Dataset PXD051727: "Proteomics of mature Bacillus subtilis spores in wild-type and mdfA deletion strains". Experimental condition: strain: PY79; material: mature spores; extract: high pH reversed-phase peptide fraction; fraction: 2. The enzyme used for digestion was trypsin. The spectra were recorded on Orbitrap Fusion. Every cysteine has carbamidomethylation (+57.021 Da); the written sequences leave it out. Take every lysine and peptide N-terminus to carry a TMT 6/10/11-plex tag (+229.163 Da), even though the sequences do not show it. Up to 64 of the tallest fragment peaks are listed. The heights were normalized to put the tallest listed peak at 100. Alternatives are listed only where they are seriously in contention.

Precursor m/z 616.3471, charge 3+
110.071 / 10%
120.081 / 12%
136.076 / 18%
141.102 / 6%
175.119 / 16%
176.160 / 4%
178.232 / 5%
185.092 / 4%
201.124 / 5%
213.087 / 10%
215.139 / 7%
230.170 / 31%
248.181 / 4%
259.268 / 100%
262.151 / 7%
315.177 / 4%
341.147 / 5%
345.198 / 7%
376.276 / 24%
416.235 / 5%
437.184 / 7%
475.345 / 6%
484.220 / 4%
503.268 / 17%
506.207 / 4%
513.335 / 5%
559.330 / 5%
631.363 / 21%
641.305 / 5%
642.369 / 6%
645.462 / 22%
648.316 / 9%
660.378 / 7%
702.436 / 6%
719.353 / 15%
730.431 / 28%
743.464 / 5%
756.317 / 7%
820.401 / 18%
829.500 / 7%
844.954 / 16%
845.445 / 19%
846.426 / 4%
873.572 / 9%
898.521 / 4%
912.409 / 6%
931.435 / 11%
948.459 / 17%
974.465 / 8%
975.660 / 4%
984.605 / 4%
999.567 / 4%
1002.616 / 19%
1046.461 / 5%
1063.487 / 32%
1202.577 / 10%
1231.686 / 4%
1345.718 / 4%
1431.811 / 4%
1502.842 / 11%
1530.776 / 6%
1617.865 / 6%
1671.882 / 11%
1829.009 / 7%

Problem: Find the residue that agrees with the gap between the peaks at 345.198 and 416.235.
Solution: The observed gap, 71.037, agrees with the residue mass of alanine (A), 71.037.

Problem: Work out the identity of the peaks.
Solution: y1 at 175.119, y3 at 645.462, y5 at 873.572, y6 at 1002.616, y7(2+) at 559.330, y8 at 1231.686, y10 at 1431.811, y11 at 1502.842, b1 at 345.198, b2 at 416.235, b3 at 503.268, b7 at 974.465, b9 at 1202.577, y4-17 at 743.464, y6-18 at 984.605, tag ion at 230.170

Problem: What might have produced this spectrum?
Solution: DASINDEIDKLR (0.99)